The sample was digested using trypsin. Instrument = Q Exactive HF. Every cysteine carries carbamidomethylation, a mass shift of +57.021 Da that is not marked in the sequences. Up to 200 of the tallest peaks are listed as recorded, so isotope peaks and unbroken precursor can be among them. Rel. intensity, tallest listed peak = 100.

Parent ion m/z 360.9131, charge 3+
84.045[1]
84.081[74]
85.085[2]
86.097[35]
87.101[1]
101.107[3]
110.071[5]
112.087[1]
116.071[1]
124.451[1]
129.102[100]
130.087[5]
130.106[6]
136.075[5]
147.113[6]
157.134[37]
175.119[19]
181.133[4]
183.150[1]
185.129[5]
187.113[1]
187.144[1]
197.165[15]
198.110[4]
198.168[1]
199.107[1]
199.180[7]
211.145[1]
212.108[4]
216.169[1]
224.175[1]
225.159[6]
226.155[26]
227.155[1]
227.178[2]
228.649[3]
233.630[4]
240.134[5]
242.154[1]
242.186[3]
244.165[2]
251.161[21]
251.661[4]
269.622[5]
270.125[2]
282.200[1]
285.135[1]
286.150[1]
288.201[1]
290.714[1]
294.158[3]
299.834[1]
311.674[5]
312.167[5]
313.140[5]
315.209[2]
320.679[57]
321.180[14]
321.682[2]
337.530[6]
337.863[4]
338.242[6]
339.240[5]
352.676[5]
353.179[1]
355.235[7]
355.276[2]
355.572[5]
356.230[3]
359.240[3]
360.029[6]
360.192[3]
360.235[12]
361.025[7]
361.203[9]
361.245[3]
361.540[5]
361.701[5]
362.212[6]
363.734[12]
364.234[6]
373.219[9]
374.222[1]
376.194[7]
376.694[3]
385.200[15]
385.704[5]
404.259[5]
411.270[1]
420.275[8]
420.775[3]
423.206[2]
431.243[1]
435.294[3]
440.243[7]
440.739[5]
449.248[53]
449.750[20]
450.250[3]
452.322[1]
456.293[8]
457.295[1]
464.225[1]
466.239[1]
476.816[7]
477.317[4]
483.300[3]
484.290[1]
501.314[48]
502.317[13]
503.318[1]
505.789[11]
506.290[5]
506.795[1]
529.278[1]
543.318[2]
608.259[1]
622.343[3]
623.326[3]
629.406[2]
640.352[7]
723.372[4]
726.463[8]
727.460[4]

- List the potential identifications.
  KILPKPTRK
Posterior probability: 0.99

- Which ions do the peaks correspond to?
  {"147.113": "y1 +K", "404.259": "y3 +TR", "501.314": "y4 +P", "251.161": "y4++", "629.406": "y5 +K", "315.209": "y5++", "726.463": "y6 +P", "363.734": "y6++", "420.275": "y7++ +L", "476.816": "y8++ +I", "242.186": "b2 +KI", "452.322": "b4 +LP", "290.714": "b5++ +K", "339.240": "b6++ +P", "129.102": "y1-H2O", "130.087": "y1-NH3", "483.300": "y4-H2O", "484.290": "y4-NH3", "242.154": "y4-H2O++", "411.270": "y7-H2O++", "224.175": "b2-H2O", "225.159": "b2-NH3", "338.242": "b3-NH3", "435.294": "b4-NH3", "282.200": "b5-NH3++", "101.107": "a1", "355.235": "parent-NH3+++", "84.081": "immonium K-NH3", "86.097": "immonium L/I", "112.087": "immonium R-NH3", "85.085": "immonium K-NH3 isotope", "87.101": "immonium L/I isotope", "130.106": "y1-H2O isotope", "251.661": "y4++ isotope", "355.572": "parent-NH3+++ isotope", "364.234": "y6++ isotope", "420.775": "y7++ isotope", "477.317": "y8++ isotope", "502.317": "y4 isotope", "503.318": "y4 2nd isotope", "727.460": "y6 isotope"}

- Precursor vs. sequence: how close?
  Taking 360.9132 as the calculated m/z, the error equals -0.4 ppm.